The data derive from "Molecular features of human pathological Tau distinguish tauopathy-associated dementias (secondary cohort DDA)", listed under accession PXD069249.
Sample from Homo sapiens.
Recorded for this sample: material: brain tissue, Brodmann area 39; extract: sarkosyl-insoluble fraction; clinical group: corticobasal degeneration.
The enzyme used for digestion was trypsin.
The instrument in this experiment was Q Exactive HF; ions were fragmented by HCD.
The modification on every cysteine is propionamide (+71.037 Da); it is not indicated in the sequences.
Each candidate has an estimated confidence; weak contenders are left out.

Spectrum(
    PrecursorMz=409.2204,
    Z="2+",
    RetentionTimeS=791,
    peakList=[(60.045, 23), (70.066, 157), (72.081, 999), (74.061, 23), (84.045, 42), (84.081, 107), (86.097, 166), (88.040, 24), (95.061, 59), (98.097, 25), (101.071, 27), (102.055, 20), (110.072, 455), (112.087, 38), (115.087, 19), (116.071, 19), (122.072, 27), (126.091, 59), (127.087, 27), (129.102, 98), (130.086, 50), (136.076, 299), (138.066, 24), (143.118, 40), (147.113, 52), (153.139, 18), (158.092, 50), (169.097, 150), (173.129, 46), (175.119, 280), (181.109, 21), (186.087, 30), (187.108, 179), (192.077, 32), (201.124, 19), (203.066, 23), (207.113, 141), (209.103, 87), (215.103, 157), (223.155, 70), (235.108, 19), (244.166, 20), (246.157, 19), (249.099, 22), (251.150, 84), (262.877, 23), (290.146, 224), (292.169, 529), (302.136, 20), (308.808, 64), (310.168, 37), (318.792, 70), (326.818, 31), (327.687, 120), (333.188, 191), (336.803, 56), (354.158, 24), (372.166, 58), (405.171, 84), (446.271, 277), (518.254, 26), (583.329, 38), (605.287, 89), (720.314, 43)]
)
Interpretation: YAHLSAR
Certainty: 0.99
PTMs: none
Molecular formula: C36H56N12O10
Calculated mass: 816.4242 Da
Error: +2.5 ppm
Share of listed intensity explained: 48%
Order not shown by the fragments: none
Fragment assignments: [(60.045, "immonium S"), (86.097, "immonium L/I"), (110.072, "immonium H"), (112.087, "immonium R-NH3"), (136.076, "immonium Y"), (158.092, "y1-NH3"), (173.129, "internal LS-CO"), (175.119, "y1"), (181.109, "internal AH-CO"), (201.124, "internal LS"), (207.113, "a2"), (209.103, "internal AH"), (223.155, "internal HL-CO"), (235.108, "b2"), (246.157, "y2"), (251.150, "internal HL"), (292.169, "y5(2+)"), (327.687, "y6(2+)"), (333.188, "y3"), (354.158, "b3-H2O"), (372.166, "b3"), (446.271, "y4"), (583.329, "y5")]